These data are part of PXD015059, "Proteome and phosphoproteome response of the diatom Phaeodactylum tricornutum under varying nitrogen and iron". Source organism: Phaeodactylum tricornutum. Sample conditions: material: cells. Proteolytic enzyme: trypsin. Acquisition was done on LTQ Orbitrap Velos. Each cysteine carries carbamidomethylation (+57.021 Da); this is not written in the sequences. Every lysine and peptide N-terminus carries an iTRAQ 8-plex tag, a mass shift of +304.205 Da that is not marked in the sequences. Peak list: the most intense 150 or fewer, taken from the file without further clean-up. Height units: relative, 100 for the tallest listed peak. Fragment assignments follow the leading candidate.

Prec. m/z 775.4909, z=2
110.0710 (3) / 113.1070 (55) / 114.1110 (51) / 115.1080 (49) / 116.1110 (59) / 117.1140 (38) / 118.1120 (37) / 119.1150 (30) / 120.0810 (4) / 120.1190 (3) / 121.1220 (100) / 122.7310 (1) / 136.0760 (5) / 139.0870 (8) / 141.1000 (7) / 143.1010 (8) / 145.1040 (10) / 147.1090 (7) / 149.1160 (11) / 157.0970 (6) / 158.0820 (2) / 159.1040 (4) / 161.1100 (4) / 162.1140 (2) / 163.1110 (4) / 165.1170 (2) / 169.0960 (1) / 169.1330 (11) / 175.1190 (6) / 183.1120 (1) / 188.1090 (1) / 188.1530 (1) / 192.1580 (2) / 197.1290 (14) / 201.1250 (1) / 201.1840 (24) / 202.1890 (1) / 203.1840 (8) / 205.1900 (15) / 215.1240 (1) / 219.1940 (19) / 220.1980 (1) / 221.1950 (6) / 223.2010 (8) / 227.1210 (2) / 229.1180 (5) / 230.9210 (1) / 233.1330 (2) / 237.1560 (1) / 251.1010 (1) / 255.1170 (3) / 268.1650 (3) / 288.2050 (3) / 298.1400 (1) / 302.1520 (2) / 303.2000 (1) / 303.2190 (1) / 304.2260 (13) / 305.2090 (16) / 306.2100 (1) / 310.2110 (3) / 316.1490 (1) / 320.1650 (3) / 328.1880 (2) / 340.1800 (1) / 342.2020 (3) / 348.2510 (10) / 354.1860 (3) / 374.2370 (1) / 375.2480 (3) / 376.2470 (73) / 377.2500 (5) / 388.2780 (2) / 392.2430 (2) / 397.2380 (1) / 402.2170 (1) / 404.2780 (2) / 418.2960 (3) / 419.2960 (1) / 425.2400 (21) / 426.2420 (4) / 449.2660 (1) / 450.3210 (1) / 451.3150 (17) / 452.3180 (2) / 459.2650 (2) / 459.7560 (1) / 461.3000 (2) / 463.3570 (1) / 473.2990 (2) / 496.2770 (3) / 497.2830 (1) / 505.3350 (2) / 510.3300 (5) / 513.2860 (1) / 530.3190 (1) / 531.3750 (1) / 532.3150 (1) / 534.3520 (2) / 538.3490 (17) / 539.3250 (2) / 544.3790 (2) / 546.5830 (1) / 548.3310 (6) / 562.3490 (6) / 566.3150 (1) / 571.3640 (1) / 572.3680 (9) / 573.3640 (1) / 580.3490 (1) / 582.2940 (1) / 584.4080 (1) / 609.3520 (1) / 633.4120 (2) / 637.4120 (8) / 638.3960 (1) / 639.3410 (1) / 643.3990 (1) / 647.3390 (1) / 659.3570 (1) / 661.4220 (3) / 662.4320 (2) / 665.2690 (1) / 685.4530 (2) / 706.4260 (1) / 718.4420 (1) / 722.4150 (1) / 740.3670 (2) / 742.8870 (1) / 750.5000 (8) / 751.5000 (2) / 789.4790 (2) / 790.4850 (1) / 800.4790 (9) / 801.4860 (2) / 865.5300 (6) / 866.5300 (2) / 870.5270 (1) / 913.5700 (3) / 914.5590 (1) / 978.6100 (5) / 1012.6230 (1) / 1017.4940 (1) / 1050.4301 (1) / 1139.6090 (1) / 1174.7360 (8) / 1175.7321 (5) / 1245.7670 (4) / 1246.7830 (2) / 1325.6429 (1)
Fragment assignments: 451.32 is y1; 538.35 is y2; 637.41 is y3; 750.50 is y4; 865.53 is y5; 978.61 is y6; 1174.74 is y8; 376.25 is b1; 473.30 is b2; 572.37 is b3; 685.45 is b4; 800.48 is b5; 913.57 is b6; 1012.62 is b7; 348.25 is a1; 544.38 is a3; 310.21 is PVI internal; 328.19 is VID internal; 342.20 is IDL internal; 425.24 is PVID internal; 305.21 is whole tag; 113.11 is tag reporter; 114.11 is tag reporter; 115.11 is tag reporter; 116.11 is tag reporter; 117.11 is tag reporter; 118.11 is tag reporter; 119.12 is tag reporter; 120.12 is tag reporter; 121.12 is tag reporter; 306.21 is whole tag+i; 377.25 is b1+i; 426.24 is PVID internal+i; 452.32 is y1+i; 751.50 is y4+i; 801.49 is b5+i; 866.53 is y5+i; 1175.73 is y8+i
Putative peptide: APVIDLVSK
Confidence in the match: 0.99
Formula: C57[13C]14H124N16[15N]2O19; Calculated mass: 1548.9701 Da; Error: -1.8 ppm; Source protein: Large ribosomal subunit protein uL15/eL18 domain-containing protein (PTTT1_LOCUS5168, A0A8J9WZ82); Protein positions: 97-105; Precursor neutral mass: 1548.967 Da